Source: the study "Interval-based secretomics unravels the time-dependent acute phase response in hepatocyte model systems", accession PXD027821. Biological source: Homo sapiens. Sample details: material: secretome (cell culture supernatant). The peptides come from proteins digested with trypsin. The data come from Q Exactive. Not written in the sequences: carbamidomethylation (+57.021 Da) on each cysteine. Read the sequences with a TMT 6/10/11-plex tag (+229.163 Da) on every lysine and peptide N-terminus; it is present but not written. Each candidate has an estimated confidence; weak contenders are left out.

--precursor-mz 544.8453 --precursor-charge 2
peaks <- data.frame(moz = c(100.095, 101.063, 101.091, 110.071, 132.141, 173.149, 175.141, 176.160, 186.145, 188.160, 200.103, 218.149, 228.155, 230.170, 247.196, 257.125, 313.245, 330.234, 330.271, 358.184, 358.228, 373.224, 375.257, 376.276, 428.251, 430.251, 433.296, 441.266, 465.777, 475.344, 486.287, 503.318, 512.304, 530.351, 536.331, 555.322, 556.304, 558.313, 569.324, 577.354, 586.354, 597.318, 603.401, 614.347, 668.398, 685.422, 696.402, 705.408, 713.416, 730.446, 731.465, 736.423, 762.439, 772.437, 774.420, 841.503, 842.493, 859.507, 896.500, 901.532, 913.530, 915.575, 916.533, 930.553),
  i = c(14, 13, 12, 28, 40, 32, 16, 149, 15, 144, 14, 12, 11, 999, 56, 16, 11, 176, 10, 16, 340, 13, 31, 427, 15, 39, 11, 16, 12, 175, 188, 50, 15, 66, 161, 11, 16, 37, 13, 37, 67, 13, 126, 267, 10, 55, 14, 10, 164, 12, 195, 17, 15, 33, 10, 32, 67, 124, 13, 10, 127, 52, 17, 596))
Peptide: QAGGIGK [65%]
Precursor neutral mass: 1087.676 Da
Fragment annotation:
230.170 → intact tag
376.276 → y1
358.228 → b1
731.465 → y6
486.287 → b3
330.234 → a1
713.416 → b6
536.331 → prec-NH3²⁺
603.401 → y4
685.422 → a6
433.296 → y2